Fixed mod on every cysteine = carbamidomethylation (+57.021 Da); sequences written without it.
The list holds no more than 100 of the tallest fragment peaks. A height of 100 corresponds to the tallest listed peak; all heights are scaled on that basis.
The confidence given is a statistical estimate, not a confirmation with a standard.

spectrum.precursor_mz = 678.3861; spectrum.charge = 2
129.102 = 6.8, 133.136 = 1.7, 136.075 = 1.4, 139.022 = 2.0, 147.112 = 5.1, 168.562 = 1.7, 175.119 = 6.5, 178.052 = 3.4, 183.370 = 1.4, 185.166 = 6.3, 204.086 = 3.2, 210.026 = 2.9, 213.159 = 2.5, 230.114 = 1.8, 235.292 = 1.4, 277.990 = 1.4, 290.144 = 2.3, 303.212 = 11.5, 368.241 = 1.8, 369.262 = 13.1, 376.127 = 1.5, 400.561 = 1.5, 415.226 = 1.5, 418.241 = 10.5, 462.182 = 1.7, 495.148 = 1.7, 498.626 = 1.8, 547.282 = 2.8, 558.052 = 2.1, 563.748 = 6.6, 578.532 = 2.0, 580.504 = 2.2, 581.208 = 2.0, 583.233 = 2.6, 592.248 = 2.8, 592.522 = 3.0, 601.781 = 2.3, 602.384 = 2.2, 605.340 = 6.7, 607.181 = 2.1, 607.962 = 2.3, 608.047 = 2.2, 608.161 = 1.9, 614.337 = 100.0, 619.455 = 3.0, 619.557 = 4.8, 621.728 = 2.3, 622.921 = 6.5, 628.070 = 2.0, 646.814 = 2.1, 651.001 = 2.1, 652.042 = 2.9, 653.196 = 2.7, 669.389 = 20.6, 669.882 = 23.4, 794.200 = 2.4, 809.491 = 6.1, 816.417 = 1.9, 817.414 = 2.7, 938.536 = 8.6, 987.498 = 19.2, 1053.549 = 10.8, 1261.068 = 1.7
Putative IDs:
* VIRPLTEEDRK [near certain, 99%]
Mods: none
Chemical formula: C58H102N18O19
Precursor error: +0.6 ppm
Taxon: Bacillus subtilis
Residues the ladder does not order: V1-I2, P4-E7
Fragment matches: 669.882 = precursor-NH3++, 669.389 = precursor-H2O++, 987.498 = y8, 369.262 = b3, 303.212 = y2, 1053.549 = b9, 418.241 = y3, 938.536 = b8, 129.102 = y1-H2O, 605.340 = b10++, 185.166 = a2, 809.491 = b7, 147.112 = y1, 547.282 = y4, 213.159 = b2

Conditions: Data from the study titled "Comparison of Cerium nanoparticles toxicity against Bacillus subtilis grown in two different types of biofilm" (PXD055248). Origin (species): Bacillus subtilis. Recorded for this sample: strain: NCIB3610. The sample was digested using trypsin. Acquired on Q Exactive.